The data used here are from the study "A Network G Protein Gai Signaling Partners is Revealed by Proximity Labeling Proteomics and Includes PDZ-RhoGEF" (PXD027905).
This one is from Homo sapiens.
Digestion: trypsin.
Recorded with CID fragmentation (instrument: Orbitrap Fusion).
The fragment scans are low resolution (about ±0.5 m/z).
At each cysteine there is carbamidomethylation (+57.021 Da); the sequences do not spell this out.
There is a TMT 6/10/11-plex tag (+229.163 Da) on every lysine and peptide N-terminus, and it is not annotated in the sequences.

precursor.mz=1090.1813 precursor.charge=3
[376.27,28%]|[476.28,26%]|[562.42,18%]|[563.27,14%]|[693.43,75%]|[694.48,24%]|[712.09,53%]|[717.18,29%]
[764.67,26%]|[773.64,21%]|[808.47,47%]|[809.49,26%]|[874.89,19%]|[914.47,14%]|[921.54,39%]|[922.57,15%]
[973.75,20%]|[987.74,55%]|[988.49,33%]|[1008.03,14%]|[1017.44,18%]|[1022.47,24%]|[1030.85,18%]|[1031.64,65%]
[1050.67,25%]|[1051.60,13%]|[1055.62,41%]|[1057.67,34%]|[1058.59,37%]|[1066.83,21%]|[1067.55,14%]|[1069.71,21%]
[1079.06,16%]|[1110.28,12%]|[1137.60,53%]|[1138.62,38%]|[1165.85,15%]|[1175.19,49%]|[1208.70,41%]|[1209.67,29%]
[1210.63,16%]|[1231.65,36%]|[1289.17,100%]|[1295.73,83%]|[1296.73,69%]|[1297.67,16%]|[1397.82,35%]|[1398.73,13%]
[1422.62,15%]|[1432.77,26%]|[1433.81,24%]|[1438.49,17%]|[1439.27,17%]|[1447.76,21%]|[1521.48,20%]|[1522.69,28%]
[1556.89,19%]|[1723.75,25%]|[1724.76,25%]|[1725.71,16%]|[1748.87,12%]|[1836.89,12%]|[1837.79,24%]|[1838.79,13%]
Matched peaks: 1295.73 -> y10, 693.43 -> y4, 1296.73 -> y10 isotope, 987.74 -> b15^2+, 1137.60 -> y8, 808.47 -> y5, 1208.70 -> y9, 921.54 -> y6, 1138.62 -> y8 isotope, 1397.82 -> b23^2+, 1057.67 -> b17-H2O^2+, 1209.67 -> y9 isotope, 717.18 -> y11^2+, 376.27 -> y1, 809.49 -> y5 isotope, 476.28 -> b2, 764.67 -> y12-H2O^2+, 1432.77 -> y11, 1724.76 -> b13 isotope, 1050.67 -> y7, 1723.75 -> b13, 1433.81 -> y11 isotope, 694.48 -> y4 isotope, 1066.83 -> b17^2+, 773.64 -> y12^2+, 874.89 -> y14^2+, 1030.85 -> b16^2+, 562.42 -> y3, 1422.62 -> b10, 922.57 -> y6 isotope, 914.47 -> b6, 1051.60 -> y7 isotope, 1110.28 -> b18^2+, 1836.89 -> b14
Hits:
  MDSYTSYCNAVSDLHSASEIDMSVK: 0.99
Elemental formula: C132[13C]8H220N32[15N]2O49S3 | Precursor error: +2.5 ppm | Share of listed intensity explained: 57% | Bond coverage: 16 of 24 | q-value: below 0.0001 | Source protein: Sodium-dependent phosphate transporter 1 (SLC20A1, Q8WUM9) | Protein's organism: Homo sapiens | Precursor neutral mass: 3267.522 Da | Order not fixed by the main ion series: M1-D2, S3-S6, Y7-A10, S12-D13